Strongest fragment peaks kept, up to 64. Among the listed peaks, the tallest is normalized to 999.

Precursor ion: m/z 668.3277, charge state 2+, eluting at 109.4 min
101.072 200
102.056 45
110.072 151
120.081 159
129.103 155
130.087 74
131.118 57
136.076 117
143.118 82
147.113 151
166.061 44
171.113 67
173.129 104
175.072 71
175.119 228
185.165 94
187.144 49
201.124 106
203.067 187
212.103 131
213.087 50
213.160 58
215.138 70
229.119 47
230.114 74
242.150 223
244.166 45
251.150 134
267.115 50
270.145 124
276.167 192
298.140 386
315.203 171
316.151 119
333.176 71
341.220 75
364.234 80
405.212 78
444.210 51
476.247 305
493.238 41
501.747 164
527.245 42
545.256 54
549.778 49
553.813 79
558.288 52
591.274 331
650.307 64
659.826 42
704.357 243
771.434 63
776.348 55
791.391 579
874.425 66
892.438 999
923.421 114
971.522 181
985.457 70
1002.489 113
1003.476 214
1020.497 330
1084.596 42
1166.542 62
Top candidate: DSLQTSLDAETR (prob. 0.90)
Modifications: none | Elemental formula: C53H90N16O24 | Monoisotopic mass: 1334.6314 Da | Mass error: +7.1 ppm | Matched intensity: 66% | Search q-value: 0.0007 | Order taken from the database: D1-S2
Peak assignments:
101.072 200 imm Q
102.056 45 imm E
110.072 151 ?
120.081 159 ?
129.103 155 ?
130.087 74 ?
131.118 57 ?
136.076 117 ?
143.118 82 ?
147.113 151 ?
166.061 44 ?
171.113 67 ?
173.129 104 int SL-CO
175.072 71 a2
175.119 228 y1
185.165 94 ?
187.144 49 ?
201.124 106 int SL
203.067 187 b2
212.103 131 int QT-H2O
213.087 50 ?
213.160 58 ?
215.138 70 ?
229.119 47 int LD
230.114 74 int QT
242.150 223 int LQ
244.166 45 ?
251.150 134 ?
267.115 50 ?
270.145 124 ?
276.167 192 y2
298.140 386 b3-H2O
315.203 171 ?
316.151 119 b3
333.176 71 ?
341.220 75 ?
364.234 80 ?
405.212 78 y3
444.210 51 b4
476.247 305 y4
493.238 41 ?
501.747 164 y9-H2O²⁺
527.245 42 b5-H2O
545.256 54 b5
549.778 49 ?
553.813 79 ?
558.288 52 y10-H2O²⁺
591.274 331 y5
650.307 64 ?
659.826 42 ?
704.357 243 y6
771.434 63 ?
776.348 55 ?
791.391 579 y7
874.425 66 y8-H2O
892.438 999 y8
923.421 114 ?
971.522 181 ?
985.457 70 ?
1002.489 113 y9-H2O
1003.476 214 y9-NH3
1020.497 330 y9
1084.596 42 ?
1166.542 62 ?

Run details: Species sampled: Homo sapiens. Conditions of this sample: run type: pooled QC; method: Q Exactive HF-X, label-free data-dependent acquisition, unfractionated. The protease here was trypsin. Note that fragmentation was by HCD.